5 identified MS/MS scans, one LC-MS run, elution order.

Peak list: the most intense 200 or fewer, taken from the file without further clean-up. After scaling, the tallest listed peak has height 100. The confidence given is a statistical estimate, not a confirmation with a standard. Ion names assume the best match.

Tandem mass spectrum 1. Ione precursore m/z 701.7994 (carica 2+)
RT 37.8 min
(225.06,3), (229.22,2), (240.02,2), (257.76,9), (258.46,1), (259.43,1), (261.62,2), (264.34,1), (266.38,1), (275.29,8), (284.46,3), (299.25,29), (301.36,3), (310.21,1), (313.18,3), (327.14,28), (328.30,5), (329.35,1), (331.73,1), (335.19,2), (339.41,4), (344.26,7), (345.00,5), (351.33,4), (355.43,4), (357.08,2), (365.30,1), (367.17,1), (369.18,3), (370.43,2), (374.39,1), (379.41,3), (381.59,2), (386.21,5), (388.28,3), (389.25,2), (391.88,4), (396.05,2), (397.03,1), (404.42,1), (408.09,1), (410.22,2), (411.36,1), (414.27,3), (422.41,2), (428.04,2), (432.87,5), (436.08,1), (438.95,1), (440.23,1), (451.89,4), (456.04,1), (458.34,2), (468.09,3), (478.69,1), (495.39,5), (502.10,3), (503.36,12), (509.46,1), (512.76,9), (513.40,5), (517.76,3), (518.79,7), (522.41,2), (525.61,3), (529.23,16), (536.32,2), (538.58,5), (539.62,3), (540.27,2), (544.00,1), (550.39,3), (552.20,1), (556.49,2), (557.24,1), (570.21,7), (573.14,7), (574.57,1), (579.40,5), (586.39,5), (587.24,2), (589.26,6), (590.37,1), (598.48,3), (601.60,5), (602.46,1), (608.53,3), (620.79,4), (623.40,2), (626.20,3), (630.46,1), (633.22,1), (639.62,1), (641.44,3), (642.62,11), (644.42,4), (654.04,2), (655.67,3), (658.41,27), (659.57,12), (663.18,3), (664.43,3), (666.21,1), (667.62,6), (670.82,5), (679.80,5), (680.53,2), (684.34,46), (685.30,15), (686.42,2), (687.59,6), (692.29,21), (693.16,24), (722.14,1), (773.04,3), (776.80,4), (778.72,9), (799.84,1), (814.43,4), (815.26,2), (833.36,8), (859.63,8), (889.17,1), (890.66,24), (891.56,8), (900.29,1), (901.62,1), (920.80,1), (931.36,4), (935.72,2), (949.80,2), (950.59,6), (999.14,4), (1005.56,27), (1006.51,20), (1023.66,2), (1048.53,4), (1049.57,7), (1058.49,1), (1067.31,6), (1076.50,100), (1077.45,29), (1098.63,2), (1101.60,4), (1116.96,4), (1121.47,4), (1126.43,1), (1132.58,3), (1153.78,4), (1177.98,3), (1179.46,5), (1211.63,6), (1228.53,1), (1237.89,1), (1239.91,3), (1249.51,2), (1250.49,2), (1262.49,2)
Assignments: {"589.26": "y_5", "833.36": "y_7", "1005.56": "y_9", "503.36": "y_9++", "1076.50": "y_10", "327.14": "b_2", "570.21": "b_5", "814.43": "b_7", "1048.53": "b_9", "299.25": "a_2", "590.37": "y_5 M+1", "815.26": "b_7 M+1", "1006.51": "y_9 M+1", "1077.45": "y_10 M+1"}
Candidate peptides:
* YYADGEDAYAMK[+6.0201] 99%
Modifications: a heavy SILAC label on K12
Formula: C56[13C]6H85N13O22S

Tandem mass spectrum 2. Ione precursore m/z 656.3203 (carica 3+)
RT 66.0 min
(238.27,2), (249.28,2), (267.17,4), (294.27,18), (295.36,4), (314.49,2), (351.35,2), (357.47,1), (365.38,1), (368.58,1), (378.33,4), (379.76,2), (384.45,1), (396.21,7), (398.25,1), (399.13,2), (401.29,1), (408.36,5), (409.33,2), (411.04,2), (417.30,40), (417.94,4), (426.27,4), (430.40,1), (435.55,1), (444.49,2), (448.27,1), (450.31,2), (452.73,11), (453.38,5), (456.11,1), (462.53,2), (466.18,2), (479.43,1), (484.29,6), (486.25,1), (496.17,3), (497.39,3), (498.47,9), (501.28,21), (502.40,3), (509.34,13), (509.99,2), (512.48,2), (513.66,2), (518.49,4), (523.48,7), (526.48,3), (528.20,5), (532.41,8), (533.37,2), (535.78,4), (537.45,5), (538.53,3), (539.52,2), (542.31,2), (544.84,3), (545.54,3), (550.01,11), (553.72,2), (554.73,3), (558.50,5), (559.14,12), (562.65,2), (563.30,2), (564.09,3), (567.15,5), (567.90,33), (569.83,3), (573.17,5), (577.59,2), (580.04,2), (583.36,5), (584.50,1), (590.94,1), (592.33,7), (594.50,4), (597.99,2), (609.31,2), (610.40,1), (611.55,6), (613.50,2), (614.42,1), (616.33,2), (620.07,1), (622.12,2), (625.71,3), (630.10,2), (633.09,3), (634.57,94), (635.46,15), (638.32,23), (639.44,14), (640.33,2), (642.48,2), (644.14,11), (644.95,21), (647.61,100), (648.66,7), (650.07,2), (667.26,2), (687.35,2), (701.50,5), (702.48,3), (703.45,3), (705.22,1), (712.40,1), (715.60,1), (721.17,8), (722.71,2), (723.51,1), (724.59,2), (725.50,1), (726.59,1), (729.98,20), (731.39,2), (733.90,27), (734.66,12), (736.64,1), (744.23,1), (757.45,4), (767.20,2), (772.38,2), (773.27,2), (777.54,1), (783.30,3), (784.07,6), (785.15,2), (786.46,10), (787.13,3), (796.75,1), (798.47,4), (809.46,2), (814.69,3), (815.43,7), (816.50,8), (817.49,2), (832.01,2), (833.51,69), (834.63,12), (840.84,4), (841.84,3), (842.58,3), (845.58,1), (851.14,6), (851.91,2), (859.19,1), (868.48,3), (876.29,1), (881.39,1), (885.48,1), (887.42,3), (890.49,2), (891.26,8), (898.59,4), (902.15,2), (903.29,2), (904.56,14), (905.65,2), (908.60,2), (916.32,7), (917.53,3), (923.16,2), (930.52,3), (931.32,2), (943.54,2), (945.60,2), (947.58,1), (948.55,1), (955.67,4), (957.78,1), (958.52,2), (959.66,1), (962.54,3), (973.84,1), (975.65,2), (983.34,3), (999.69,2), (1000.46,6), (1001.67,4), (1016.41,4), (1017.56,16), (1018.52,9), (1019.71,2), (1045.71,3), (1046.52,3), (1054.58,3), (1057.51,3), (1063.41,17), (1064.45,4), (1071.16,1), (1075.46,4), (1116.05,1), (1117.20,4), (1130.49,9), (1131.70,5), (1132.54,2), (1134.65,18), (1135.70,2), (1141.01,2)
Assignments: {"267.17": "y_2", "396.21": "y_3", "509.34": "y_4", "833.51": "y_7", "417.30": "y_7++", "904.56": "y_8", "452.73": "y_8++", "647.61": "y_12++", "733.90": "y_14++", "501.28": "b_5", "916.32": "b_10", "1063.41": "b_11", "532.41": "b_11++", "1134.65": "b_12", "567.90": "b_12++", "729.98": "b_15++", "786.46": "b_16++", "502.40": "b_5 M+1", "834.63": "y_7 M+1", "905.65": "y_8 M+1", "1064.45": "b_11 M+1", "1135.70": "b_12 M+1"}
Candidate peptides:
* DATNVGDEGGFAPNILENK[+6.0201] 99%
Modifications: a heavy SILAC label on K19
Formula: C77[13C]6H129N23O32
Protein's organism: Mus musculus

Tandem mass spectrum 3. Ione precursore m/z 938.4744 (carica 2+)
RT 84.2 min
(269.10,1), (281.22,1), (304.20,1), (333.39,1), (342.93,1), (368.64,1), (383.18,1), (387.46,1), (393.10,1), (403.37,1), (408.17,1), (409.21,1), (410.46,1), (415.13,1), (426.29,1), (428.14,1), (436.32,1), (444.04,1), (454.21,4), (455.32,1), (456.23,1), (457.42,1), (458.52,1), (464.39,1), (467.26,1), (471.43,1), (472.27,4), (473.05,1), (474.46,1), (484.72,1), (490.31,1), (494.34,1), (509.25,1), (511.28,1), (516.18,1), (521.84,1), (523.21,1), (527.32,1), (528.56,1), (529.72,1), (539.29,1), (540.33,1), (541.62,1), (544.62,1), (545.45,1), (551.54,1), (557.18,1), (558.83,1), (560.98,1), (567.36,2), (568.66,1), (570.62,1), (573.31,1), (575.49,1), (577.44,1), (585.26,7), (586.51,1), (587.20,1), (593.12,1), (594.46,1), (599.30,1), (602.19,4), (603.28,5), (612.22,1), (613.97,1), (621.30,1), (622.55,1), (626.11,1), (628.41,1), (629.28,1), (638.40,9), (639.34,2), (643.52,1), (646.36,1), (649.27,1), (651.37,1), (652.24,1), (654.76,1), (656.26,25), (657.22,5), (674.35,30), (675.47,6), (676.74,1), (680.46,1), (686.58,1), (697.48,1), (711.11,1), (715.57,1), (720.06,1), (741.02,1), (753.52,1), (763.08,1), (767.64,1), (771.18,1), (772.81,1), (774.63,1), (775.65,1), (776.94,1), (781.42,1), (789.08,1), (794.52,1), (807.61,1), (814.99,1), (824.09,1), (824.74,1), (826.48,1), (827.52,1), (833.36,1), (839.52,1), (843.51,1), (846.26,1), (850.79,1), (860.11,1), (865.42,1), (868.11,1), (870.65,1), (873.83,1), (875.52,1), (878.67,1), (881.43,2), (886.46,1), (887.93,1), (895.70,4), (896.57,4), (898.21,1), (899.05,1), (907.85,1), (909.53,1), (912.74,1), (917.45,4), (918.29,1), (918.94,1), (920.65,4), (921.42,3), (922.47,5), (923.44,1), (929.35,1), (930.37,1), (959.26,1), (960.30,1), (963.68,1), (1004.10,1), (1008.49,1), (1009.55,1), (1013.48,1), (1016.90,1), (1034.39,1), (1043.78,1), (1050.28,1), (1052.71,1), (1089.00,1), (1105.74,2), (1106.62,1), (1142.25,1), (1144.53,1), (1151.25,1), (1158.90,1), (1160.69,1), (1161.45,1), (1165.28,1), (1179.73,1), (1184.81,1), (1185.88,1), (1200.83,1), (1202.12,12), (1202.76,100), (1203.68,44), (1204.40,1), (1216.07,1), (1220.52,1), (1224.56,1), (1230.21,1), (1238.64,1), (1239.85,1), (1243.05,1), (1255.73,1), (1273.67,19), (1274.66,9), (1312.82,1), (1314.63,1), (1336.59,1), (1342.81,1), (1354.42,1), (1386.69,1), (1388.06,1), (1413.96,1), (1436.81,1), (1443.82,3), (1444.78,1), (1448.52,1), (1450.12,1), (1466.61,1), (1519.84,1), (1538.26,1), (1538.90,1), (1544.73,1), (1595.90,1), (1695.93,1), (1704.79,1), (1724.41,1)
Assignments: {"638.40": "y_6", "1202.76": "y_11", "602.19": "y_11++", "1273.67": "y_12", "1443.82": "y_14", "603.28": "b_6", "674.35": "b_7", "920.65": "y_8-NH3", "472.27": "b_5-H2O", "585.26": "b_6-H2O", "656.26": "b_7-H2O", "922.47": "b_10-NH3", "639.34": "y_6 M+1", "657.22": "b_7-H2O M+1", "675.47": "b_7 M+1", "923.44": "b_10-NH3 M+1", "1203.68": "y_11 M+1", "1274.66": "y_12 M+1", "1444.78": "y_14 M+1"}
Candidate peptides:
* ESDTGLAPPALWDLAADK[+6.0201] 90%
Modifications: a heavy SILAC label on K18
Formula: C77[13C]6H128N20O29
Protein's organism: Mus musculus

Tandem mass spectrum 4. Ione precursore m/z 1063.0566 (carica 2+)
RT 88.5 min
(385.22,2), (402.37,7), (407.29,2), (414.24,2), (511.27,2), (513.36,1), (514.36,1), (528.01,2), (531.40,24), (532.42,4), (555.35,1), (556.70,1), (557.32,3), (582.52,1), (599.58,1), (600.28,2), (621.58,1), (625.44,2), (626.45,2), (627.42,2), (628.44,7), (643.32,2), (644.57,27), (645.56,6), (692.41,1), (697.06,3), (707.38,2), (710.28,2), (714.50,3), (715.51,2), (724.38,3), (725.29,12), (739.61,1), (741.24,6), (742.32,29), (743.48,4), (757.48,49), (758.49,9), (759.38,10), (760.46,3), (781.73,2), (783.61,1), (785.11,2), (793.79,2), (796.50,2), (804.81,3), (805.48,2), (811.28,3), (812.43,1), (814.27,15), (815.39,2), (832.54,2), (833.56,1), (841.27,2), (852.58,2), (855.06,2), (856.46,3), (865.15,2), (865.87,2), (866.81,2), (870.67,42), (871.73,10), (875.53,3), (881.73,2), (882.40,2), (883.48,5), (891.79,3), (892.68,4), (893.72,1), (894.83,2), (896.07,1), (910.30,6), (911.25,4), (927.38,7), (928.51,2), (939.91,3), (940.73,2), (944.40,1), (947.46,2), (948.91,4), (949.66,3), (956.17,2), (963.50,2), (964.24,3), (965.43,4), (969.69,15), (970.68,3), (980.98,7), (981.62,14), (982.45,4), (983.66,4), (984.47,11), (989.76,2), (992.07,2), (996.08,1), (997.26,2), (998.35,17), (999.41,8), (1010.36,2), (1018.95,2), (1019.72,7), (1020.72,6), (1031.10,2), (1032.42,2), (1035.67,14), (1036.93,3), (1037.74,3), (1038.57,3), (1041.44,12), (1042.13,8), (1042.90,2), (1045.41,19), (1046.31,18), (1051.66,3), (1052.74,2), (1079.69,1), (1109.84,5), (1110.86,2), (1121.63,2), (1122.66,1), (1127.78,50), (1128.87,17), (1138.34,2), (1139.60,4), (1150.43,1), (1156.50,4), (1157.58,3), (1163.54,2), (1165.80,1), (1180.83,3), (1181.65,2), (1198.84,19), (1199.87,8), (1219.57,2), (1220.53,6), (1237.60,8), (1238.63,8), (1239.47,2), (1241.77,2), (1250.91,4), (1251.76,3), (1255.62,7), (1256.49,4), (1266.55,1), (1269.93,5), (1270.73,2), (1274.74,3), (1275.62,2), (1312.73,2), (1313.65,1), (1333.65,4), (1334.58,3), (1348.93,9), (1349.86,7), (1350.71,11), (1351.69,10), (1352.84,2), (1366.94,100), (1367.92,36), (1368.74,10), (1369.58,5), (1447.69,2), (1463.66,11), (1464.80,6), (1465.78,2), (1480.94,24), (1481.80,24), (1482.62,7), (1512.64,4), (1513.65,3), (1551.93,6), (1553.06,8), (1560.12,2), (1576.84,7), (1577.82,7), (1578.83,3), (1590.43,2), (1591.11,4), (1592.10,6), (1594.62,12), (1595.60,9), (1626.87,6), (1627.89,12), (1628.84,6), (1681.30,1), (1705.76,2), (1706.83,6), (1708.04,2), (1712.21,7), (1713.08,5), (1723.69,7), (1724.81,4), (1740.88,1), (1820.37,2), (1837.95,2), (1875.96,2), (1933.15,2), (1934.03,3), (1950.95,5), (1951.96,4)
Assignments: {"402.37": "y_3", "531.40": "y_4", "644.57": "y_5", "757.48": "y_6", "870.67": "y_7", "969.69": "y_8", "1127.78": "y_10", "1198.84": "y_11", "1269.93": "y_12", "1366.94": "y_13", "1480.94": "y_14", "1551.93": "y_15", "759.38": "b_7", "856.46": "b_8", "1156.50": "b_12", "1255.62": "b_13", "1481.80": "b_15", "1837.95": "b_18", "852.58": "y_7-H2O", "1109.84": "y_10-H2O", "1180.83": "y_11-H2O", "1348.93": "y_13-H2O", "557.32": "b_5-NH3", "742.32": "b_7-NH3", "1038.57": "b_11-NH3", "1139.60": "b_12-NH3", "1237.60": "b_13-H2O", "1350.71": "b_14-H2O", "1576.84": "b_16-H2O", "1706.83": "b_17-NH3", "1934.03": "b_19-NH3", "532.42": "y_4 M+1", "645.56": "y_5 M+1", "743.48": "b_7-NH3 M+1", "758.49": "y_6 M+1", "760.46": "b_7 M+1", "871.73": "y_7 M+1", "970.68": "y_8 M+1", "1110.86": "y_10-H2O M+1", "1128.87": "y_10 M+1", "1157.58": "b_12 M+1", "1181.65": "y_11-H2O M+1", "1199.87": "y_11 M+1", "1256.49": "b_13 M+1", "1270.73": "y_12 M+1", "1367.92": "y_13 M+1", "1482.62": "b_15 M+1"}
Candidate peptides:
* VENAC[+57.0215]ANPAAGTVILLENLR 99%
Modifications: carbamidomethylation on C5
Formula: C90H153N27O30S
Protein's organism: Mus musculus

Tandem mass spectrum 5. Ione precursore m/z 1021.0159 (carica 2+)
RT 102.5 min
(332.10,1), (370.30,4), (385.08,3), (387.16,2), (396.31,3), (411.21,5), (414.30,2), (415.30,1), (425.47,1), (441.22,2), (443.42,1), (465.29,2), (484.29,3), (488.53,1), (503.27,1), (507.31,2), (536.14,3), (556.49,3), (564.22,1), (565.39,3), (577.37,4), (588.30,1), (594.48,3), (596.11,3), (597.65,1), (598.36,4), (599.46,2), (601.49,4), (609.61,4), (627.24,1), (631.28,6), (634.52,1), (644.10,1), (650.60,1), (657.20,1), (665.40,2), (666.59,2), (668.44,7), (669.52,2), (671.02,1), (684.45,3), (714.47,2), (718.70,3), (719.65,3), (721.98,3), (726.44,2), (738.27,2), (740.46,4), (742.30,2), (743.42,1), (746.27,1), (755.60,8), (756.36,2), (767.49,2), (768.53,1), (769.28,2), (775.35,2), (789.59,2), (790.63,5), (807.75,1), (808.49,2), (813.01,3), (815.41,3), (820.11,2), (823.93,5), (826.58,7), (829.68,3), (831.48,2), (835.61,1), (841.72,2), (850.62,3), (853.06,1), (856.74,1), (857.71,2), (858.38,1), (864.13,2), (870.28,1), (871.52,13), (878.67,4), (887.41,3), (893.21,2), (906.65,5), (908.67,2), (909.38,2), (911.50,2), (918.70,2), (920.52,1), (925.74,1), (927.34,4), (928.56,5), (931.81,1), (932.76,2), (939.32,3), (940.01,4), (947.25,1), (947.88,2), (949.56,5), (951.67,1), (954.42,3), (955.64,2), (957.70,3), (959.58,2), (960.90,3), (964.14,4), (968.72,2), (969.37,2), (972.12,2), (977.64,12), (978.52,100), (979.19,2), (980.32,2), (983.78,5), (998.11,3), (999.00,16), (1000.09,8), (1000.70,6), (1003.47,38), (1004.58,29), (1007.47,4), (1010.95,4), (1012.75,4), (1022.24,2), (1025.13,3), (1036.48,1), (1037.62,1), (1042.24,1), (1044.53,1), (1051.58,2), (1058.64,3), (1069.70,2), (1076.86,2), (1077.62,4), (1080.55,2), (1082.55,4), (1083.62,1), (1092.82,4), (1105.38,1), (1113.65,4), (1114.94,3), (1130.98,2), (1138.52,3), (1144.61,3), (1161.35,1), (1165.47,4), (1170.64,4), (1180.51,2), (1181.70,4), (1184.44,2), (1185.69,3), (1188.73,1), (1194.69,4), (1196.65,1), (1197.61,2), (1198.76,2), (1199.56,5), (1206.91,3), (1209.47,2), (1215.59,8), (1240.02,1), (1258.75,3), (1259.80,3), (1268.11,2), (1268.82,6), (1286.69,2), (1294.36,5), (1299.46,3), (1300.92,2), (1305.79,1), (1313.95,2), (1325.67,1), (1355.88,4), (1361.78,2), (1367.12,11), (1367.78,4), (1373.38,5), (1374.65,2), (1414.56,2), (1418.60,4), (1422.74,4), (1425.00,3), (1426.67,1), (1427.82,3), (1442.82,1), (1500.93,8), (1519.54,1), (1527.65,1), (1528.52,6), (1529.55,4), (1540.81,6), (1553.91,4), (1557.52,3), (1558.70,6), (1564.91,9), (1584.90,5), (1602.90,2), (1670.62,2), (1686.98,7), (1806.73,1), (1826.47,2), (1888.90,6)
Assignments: {"484.29": "y_4", "668.44": "y_6", "755.60": "y_7", "826.58": "y_8", "1069.70": "y_11", "1170.64": "y_12", "871.52": "b_7", "1215.59": "b_11", "1686.98": "b_16", "1888.90": "b_18", "411.21": "b_3-H2O", "1268.82": "b_12-H2O", "669.52": "y_6 M+1"}
Candidate peptides:
* EWLLAEETAATASAIEAMK[+6.0201] 90%
Modifications: a heavy SILAC label on K19
Formula: C83[13C]6H143N21O31S
Protein's organism: Mus musculus

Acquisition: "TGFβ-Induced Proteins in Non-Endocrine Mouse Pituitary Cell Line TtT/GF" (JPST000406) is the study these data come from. Sample organism: Mus musculus. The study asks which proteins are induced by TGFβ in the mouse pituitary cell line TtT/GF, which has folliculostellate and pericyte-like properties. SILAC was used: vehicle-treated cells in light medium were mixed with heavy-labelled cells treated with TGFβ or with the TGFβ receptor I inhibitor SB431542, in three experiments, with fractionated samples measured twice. Sample conditions: strain: TtT/GF; material: cultured cells; silac mix: vehicle (light) and SB431542 TGFβ receptor I inhibitor (heavy); fraction: fraction 2. Digestion: trypsin. Mass spectrometer used: LTQ Orbitrap. Fragment m/z values are accurate only to about 0.5.